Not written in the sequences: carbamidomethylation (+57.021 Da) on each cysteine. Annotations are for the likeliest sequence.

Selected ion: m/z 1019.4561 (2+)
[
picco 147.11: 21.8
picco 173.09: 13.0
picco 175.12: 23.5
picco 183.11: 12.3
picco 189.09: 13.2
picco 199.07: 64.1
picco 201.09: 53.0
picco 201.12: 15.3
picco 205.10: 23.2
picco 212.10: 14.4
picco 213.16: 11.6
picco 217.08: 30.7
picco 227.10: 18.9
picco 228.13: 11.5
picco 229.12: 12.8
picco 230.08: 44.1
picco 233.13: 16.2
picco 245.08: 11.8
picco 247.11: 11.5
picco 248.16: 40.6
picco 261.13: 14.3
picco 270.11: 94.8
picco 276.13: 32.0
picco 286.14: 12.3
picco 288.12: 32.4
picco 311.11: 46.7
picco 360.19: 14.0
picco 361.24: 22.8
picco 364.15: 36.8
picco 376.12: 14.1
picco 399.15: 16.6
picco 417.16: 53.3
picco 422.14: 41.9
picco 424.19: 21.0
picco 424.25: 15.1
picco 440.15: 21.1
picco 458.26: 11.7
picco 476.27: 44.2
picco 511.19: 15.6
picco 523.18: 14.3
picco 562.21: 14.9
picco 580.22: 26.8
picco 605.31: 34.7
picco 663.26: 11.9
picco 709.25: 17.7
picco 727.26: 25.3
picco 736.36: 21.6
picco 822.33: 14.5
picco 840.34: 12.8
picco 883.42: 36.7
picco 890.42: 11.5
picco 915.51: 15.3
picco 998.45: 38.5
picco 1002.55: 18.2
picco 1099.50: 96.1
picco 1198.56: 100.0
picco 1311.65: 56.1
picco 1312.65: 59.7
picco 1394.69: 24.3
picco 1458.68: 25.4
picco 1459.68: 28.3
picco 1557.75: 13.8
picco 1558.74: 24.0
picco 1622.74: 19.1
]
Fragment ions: 147.11 is y1; 173.09 is internal TA; 183.11 is internal VT-H2O; 189.09 is a2; 199.07 is b2-H2O; 201.09 is internal AE; 201.12 is internal VT; 213.16 is internal IV; 217.08 is b2; 229.12 is internal DL; 233.13 is internal M[+15.9949]I-CO; 245.08 is internal ED; 248.16 is y2; 261.13 is internal M[+15.9949]I; 270.11 is b3-H2O; 288.12 is b3; 311.11 is internal YM[+15.9949]; 360.19 is internal M[+15.9949]IV; 361.24 is y3; 364.15 is internal AEY; 376.12 is internal MED; 399.15 is b4-H2O; 417.16 is b4; 422.14 is internal EYM[+15.9949]-H2O; 424.19 is internal YM[+15.9949]I; 440.15 is internal EYM[+15.9949]; 458.26 is y4-H2O; 476.27 is y4; 511.19 is internal AEYM[+15.9949]; 523.18 is internal DFME; 562.21 is b5-H2O; 580.22 is b5; 605.31 is y5; 663.26 is b6-CH4SO; 709.25 is b6-H2O; 727.26 is b6; 736.36 is y6; 822.33 is b7-H2O; 840.34 is b7; 883.42 is y7; 998.45 is y8; 1099.50 is y9; 1198.56 is y10; 1311.65 is y11; 1312.65 is y11 M+1; 1394.69 is y12-CH4SO; 1458.68 is y12; 1459.68 is y12 M+1; 1557.75 is y13-CH4SO; 1558.74 is y13-CH4SO M+1
Hits:
  DTAEYM[+15.9949]IVTDFMEDLTK	0.99
PTMs: oxidation on M6 | Formula: C88H136N18O33S2 | Cleavages seen: 15 of 16 | From protein: PpiC-type peptidyl-prolyl cis-trans isomerase (Cthe_0555, A3DCW2) | Precursor neutral mass: 2036.898 Da

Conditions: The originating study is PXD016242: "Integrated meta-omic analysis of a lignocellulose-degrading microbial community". The enzyme used for digestion was trypsin. Fragmentation by HCD; spectra measured on Q Exactive.